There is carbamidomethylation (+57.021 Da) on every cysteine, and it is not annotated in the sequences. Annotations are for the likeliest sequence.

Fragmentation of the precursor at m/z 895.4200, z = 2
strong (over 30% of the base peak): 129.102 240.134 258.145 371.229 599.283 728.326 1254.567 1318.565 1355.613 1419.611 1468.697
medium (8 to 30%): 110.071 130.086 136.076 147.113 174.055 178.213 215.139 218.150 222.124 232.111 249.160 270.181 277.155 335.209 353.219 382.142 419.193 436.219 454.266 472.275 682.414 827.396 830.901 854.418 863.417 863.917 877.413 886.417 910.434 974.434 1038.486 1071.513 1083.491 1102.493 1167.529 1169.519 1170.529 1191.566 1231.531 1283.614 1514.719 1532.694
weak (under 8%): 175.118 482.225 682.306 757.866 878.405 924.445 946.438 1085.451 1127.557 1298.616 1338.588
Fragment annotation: none
Rank 1: unassigned
Observed mass: 1788.825 Da

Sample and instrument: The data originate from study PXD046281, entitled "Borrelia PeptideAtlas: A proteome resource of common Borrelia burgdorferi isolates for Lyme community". Material from Borreliella burgdorferi was analysed. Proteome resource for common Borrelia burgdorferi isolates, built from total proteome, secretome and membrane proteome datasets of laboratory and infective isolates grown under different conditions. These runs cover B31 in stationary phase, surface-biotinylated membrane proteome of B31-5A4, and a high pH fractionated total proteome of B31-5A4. The sample: run type: fraction series; strain: B31-5A4; extract: total proteome, high pH reversed-phase fractionation; fraction: fraction 1.